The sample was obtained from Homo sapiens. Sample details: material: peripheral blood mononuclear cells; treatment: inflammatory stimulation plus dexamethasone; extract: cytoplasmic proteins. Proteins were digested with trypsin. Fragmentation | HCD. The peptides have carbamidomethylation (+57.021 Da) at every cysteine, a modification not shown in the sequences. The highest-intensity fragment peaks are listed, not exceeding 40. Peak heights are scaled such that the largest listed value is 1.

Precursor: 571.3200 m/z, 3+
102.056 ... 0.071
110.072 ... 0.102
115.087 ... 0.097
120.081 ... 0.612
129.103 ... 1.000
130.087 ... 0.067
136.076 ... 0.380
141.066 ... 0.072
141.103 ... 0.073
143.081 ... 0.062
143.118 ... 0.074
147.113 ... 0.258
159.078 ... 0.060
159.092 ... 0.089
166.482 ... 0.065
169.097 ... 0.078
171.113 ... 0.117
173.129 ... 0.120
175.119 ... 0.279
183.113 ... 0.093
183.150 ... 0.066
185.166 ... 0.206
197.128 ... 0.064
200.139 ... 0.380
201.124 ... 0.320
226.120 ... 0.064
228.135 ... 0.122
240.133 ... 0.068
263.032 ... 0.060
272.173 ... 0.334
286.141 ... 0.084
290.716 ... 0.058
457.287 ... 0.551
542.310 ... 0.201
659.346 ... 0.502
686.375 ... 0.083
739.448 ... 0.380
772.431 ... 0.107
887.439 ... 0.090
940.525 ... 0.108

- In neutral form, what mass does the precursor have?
  Take the m/z, subtract 1.00728, multiply what remains by 3, and you get 1710.938 Da.

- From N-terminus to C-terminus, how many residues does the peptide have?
  Its length is 15 residues.

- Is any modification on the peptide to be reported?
  Yes (deamidation on N11).

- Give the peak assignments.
  y(1) +R 175.119, y(2) +P 272.173, y(4) +GK 457.287, y(6) +SN[+0.9840] 659.346, y(7) +L 772.431, b(2) +NL 228.135, b(4) +KW 542.310, b(8) 940.525, a(2) 200.139, int(GLD) 286.141, imm. W 159.092

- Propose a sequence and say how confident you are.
  NLKWIGLDLSN[+0.9840]GKPR [99%]

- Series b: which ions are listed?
  b2, b4 and b8.

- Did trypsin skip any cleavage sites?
  Number missed: 1, directly after K3.

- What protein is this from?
  T-complex protein 1 subunit alpha (TCP1, P17987), residues 482 to 496.